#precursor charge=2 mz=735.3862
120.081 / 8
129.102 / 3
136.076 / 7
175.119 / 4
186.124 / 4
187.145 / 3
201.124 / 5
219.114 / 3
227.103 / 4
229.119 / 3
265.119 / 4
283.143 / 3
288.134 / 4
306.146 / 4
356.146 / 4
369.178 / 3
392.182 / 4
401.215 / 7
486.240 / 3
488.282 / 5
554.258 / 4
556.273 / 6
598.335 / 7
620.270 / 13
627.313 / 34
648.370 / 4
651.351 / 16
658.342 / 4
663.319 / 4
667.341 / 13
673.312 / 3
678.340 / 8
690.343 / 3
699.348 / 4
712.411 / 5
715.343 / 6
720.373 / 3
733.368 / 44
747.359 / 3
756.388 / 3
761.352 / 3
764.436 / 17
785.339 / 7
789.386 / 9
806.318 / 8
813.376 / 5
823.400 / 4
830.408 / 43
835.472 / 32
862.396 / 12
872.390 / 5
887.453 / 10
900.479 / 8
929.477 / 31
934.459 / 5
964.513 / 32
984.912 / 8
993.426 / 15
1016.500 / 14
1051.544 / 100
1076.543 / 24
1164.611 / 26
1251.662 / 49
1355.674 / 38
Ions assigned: y9 (1051.544), y11 (1251.662), y7 (835.472), y8 (964.513), y6 (764.436), y5 (651.351), imm(F) (120.081), b4-H2O (401.215), imm(Y) (136.076), SL internal (201.124), y4 (488.282), y1 (175.119), b3 (306.146), b3-H2O (288.134), b2 (219.114)
Best match: FASLSEALYIAER
Estimated probability: 0.99
Alternative assignments: n/a
Mods: none; Formula: C67H104N16O21; Error: +1.1 ppm; Matched intensity: 38%; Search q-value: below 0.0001; Precursor neutral mass: 1468.758 Da; Order not shown by the fragments: F1-A2, I10-E12
Looks chimeric with: LDYFVYIYESR, charge 2, m/z 734.36; its peaks: b2 (229.119), b3 (392.182), y4 (554.258), y5 (667.341), y6 (830.408), y7 (929.477), y8 (1076.543)

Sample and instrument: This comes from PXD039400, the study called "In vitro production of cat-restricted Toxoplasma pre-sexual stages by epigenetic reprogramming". Organisms in this study: Homo sapiens and Toxoplasma gondii RH. Sample conditions: strain: RH AP2XII-1 mAID / AP2XI-2 mAID; material: infected human foreskin fibroblast cells; genotype: AP2XII-1 and AP2XI-2 conditional double knockdown (auxin-inducible degron); treatment: indole-3-acetic acid (AP2 depletion); time: 48 h; medium: DMEM with 10% fetal bovine serum. The peptides come from proteins digested with trypsin. The mass spectrometer was Q Exactive HF.